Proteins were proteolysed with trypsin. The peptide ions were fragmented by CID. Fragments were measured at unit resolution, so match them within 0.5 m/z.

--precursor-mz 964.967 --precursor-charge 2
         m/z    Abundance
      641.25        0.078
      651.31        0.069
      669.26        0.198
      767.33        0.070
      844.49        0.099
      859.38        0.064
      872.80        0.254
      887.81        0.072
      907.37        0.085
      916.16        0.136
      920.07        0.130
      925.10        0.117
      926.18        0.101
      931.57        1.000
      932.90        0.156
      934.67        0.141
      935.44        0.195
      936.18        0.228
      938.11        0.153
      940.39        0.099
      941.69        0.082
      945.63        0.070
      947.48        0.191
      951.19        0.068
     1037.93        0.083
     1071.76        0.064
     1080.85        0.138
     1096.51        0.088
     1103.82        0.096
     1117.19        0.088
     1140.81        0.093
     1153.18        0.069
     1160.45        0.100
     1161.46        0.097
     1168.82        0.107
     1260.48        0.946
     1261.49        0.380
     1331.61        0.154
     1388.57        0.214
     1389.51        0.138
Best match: VAAEGLGAPEVGAEMAEAEK - very likely
Modified residues: none; Matched intensity: 37%; Bond coverage: 5 of 19; Observed mass: 1927.919 Da
Fragment assignments: a8+ 641.25 | b8-H2O+ 651.31 | b8+ 669.26 | y17++ 844.49 | y9+ 935.44 | y12+ 1260.48 | y12+ 13C 1261.49 | y13+ 1331.61 | y14+ 1388.57 | y14+ 13C 1389.51